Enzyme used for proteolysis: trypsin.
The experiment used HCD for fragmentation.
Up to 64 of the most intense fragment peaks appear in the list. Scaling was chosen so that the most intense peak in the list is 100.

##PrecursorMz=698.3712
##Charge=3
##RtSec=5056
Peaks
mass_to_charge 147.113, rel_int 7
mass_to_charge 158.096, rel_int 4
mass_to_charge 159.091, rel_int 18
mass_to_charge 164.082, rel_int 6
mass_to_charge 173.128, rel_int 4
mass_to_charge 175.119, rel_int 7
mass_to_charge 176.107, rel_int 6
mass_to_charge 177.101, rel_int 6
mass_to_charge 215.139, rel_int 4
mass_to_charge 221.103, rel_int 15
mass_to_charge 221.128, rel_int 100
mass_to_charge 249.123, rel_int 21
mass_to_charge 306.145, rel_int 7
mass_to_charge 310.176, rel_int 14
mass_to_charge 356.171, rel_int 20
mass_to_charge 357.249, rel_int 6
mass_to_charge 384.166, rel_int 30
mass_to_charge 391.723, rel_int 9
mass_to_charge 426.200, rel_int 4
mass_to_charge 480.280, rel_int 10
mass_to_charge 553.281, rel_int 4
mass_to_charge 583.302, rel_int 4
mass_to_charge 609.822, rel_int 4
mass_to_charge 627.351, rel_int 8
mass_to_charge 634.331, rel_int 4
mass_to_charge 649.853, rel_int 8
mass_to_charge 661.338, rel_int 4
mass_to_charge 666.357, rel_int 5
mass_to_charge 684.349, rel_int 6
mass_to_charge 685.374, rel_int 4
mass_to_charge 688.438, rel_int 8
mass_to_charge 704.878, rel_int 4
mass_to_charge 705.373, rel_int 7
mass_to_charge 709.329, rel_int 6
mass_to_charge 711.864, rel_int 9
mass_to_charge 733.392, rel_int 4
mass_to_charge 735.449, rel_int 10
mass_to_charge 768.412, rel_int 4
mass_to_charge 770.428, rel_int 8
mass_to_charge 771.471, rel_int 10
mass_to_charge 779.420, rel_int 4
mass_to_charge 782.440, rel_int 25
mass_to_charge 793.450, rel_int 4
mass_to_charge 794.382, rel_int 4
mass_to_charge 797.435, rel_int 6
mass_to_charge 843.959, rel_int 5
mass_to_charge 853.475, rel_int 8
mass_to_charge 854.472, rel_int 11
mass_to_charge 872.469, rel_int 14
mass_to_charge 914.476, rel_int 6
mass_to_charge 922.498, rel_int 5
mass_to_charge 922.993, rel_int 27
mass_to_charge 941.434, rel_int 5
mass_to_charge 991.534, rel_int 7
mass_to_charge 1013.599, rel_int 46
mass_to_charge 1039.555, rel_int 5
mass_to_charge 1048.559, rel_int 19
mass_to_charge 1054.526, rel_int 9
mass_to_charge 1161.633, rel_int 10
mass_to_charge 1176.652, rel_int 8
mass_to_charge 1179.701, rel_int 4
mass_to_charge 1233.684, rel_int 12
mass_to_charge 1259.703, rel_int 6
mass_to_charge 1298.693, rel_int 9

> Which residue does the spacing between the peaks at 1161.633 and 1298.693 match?
Taking the difference yields 137.060, in agreement with histidine (H), residue mass 137.059.

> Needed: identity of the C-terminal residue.
K = lysine.

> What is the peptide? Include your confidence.
TFTGFLQHLGHNLFGLYK, probability 99%

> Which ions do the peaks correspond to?
ion	m/z
a2	221.13
y16++	922.99
b2	249.12
y9	1048.56
y15++	872.47
y2	310.18
y7	854.47
y4	480.28
y10	1161.63
y11	1298.69
y13++	770.43
y11++	649.85
y5	627.35
y1	147.11
internal FTG	306.15
y12-NH3++	705.37
y8	991.53
y16-NH3++	914.48
y14++	843.96

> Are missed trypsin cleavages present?
None were missed.

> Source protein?
Intelectin-1a (Itln1, O88310), residues 171 to 188; number of other genes with the same peptide: 1.